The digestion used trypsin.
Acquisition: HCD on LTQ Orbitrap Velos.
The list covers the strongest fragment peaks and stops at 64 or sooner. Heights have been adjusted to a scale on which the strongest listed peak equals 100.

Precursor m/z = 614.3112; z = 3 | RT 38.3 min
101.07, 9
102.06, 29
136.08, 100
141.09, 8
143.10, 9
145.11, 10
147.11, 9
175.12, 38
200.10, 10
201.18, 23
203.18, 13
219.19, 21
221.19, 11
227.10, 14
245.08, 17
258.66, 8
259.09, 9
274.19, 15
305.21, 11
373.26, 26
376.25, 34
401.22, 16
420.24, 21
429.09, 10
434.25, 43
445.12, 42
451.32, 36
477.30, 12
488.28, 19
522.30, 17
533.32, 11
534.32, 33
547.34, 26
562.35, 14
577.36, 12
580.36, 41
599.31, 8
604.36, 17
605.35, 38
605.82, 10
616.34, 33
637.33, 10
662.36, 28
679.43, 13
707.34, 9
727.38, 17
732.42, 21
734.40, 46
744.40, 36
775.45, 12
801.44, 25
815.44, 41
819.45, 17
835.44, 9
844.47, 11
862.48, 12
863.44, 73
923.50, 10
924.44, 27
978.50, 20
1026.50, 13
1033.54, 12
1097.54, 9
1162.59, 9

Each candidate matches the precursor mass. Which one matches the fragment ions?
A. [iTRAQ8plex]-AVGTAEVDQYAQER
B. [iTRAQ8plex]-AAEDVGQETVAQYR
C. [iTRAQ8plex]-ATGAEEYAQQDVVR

C, peptide [iTRAQ8plex]-ATGAEEYAQQDVVR. Count the b and y ions that match: 2 for A, 2 for B and 16 for C.

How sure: 90%
Fragment assignments: {"101.07": "Q immonium", "102.06": "E immonium", "136.08": "Y immonium", "175.12": "y1", "200.10": "internal-AQ", "259.09": "internal-EE", "274.19": "y2", "305.21": "cleaved tag", "373.26": "y3", "376.25": "b1", "477.30": "b2", "488.28": "y4", "534.32": "b3", "577.36": "a4", "599.31": "y5-17", "605.35": "b4", "616.34": "y5", "727.38": "y6-17", "734.40": "b5", "744.40": "y6", "815.44": "y7", "835.44": "a6", "863.44": "b6", "978.50": "y8", "1026.50": "b7", "1097.54": "b8"}